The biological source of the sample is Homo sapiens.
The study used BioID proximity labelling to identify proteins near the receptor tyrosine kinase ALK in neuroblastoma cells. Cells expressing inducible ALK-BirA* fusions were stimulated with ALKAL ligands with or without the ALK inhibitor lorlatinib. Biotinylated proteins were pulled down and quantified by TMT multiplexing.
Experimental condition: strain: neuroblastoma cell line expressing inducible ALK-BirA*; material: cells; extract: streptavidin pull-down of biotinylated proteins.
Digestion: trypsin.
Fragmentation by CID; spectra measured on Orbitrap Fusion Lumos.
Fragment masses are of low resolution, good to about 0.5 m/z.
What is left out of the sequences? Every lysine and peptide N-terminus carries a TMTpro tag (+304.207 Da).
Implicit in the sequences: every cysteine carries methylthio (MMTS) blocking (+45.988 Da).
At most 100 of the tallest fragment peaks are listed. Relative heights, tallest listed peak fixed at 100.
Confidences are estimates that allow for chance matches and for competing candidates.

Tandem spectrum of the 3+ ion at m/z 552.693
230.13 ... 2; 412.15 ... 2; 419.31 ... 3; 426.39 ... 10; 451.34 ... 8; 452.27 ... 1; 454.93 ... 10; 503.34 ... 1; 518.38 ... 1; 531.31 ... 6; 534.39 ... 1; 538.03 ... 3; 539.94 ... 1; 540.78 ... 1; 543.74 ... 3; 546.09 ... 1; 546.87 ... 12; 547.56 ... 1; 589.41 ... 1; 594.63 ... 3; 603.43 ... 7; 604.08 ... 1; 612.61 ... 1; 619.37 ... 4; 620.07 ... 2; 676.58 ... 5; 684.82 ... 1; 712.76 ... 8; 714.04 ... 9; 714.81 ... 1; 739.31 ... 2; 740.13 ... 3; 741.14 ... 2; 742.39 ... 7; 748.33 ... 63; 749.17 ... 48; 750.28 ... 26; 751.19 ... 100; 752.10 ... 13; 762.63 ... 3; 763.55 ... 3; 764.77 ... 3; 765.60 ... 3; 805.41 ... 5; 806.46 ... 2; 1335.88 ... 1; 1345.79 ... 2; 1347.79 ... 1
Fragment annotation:
mz,ion
451.34,y1 +K
748.33,y4 +PTV
805.41,y5 +G
619.37,y6^2 +K
419.31,b1 +N
426.39,b2^2 +K
454.93,b3^2 +G
603.43,b6^2 +PTV
546.87,precursor-18^3
452.27,y1 M+1
806.46,y5 M+1
Best match: NKGPTVK
Est. probability: 0.98
Alternative assignments: n/a
Modified residues: only the fixed ones
Chemical formula: C56[13C]21H133N13[15N]6O19
Intensity explained: 31%
Bonds covered: 4 of 6
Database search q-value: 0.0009
From protein: Isoform 3 of Ligand-dependent corepressor (LCOR, Q96JN0-3)
Species: Homo sapiens
Measured neutral mass: 1655.057 Da
Order not fixed by the main ion series: P4-V6